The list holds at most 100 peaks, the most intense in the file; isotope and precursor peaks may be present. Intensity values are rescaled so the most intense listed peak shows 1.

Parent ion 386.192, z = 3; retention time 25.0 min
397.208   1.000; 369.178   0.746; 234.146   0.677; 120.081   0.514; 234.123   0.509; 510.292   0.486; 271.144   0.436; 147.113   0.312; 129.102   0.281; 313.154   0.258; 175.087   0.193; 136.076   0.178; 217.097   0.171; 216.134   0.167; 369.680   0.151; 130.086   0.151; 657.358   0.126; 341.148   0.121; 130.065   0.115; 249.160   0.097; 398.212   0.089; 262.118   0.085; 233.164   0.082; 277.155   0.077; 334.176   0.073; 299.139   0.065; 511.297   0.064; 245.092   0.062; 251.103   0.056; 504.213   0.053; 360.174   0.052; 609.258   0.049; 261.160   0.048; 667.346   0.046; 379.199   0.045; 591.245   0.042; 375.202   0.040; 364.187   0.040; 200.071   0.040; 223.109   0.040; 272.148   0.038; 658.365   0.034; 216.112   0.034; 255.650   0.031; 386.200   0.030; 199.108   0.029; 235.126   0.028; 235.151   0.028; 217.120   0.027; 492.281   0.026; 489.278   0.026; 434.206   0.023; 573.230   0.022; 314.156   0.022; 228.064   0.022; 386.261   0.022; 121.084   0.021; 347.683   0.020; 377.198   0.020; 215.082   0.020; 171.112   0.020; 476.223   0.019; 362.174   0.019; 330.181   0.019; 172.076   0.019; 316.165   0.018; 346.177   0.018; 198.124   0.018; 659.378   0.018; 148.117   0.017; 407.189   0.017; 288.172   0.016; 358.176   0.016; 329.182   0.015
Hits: {"IMATDDLYSK": "98%"}
Calculated mass: 1155.5482 Da | Bonds covered: 5 of 9 | From protein: Pectinesterase (OLEA9_A096439, A0A8S0TMF4) | Location: 422-431 | Measured neutral mass: 1155.554 Da | Termini: one end was not made by the enzyme
Annotated peaks:
| m/z | ion |
|---|---|
| 397.208 | y(3)+ |
| 234.146 | y(2)+ |
| 510.292 | y(4)+ |
| 147.113 | y(1)+ |
| 129.102 | y(1)-H2O+ |
| 136.076 | immonium Y |
| 216.134 | y(2)-H2O+ |
| 130.086 | y(1)-NH3+ |
| 398.212 | y(3)+ isotope |
| 511.297 | y(4)+ isotope |
| 379.199 | y(3)-H2O+ |
| 364.187 | int(LYS) |
| 255.650 | y(4)++ |
| 199.108 | y(3)++ |
| 235.151 | y(2)+ isotope |
| 217.120 | y(2)-NH3+ |
| 492.281 | y(4)-H2O+ |
| 316.165 | b(3)+ |
| 346.177 | int(LYS-H2O) |
| 148.117 | y(1)+ isotope |
| 288.172 | a(3)+ |

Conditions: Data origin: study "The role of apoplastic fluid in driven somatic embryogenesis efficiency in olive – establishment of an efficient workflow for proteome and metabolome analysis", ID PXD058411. The sample under study is from Olea europaea subsp. europaea. Sample details: strain: cultivar Galega vulgar, embryogenic line; material: conditioned culture medium (secretome). Proteins were digested with trypsin. Spectra from Orbitrap Exploris 240.